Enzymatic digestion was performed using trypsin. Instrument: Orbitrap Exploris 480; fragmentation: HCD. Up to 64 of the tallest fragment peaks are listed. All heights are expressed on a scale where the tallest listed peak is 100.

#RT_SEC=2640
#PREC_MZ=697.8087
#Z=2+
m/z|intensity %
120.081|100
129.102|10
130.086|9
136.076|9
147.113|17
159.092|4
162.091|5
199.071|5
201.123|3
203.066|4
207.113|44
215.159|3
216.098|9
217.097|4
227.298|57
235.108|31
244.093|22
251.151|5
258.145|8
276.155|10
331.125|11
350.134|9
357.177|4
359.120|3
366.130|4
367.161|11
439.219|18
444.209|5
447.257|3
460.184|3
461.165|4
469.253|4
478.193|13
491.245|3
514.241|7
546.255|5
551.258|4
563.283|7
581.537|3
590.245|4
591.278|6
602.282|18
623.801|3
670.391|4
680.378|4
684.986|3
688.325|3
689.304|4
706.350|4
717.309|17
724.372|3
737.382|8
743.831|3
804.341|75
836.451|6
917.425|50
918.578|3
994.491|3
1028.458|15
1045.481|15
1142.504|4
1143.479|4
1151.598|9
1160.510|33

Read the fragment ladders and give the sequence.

The precursor, m/z 697.8087 with charge state 2+, has neutral mass 1393.603 Da.

y fragments, read from the C-terminus, starting with one water and one proton (19.018):
y1 147.113: +128.095 = K
y2 276.155: +129.042 = E
y3 439.219: +163.064 = Y
y4 602.282: +163.063 = Y
y5 717.309: +115.027 = D
y6 804.341: +87.032 = S
y7 917.425: +113.084 = L/I
y8 1045.481: +128.056 = Q
y9 1160.510: +115.029 = D
Remaining mass between the last y ion and MH+: 234.10 = perhaps A + Y, or F + S, or H + P (order unknown)

For the b series, read from the N-terminus and start from a proton (1.007):
b2 235.108: +234.101 = perhaps A + Y, or F + S, or H + P (order unknown)
b3 350.134: +115.026 = D
b4 478.193: +128.059 = Q
b5 591.278: +113.085 = L/I

Putting the steps together: [234.101 Da]DQLSDYYEK. This is not a full sequence. L stands for leucine or isoleucine, which have the same mass.

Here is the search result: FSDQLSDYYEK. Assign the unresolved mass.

- FS: calculated 234.100, observed 234.101
Whole peptide: calculated 1393.604 Da, measured 1393.603.

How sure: secure, 99%
What each peak is: 147.113 is y1, 276.155 is y2, 439.219 is y3, 602.282 is y4, 717.309 is y5, 804.341 is y6, 917.425 is y7, 1045.481 is y8, 1160.510 is y9, 235.108 is b2, 350.134 is b3, 478.193 is b4, 591.278 is b5, 129.102 is y1-H2O, 130.086 is y1-NH3, 258.145 is y2-H2O, 1028.458 is y8-NH3, 514.241 is y8-H2O++, 1142.504 is y9-H2O, 1143.479 is y9-NH3, 217.097 is b2-H2O, 460.184 is b4-H2O, 461.165 is b4-NH3, 207.113 is a2, 563.283 is a5, 201.123 is int(LS), 203.066 is int(SD), 216.098 is int(DQ-CO), 244.093 is int(DQ), 331.125 is int(SDQ), 357.177 is int(DQL), 366.130 is int(SDY), 444.209 is int(SDQL), 120.081 is imm(F), 136.076 is imm(Y)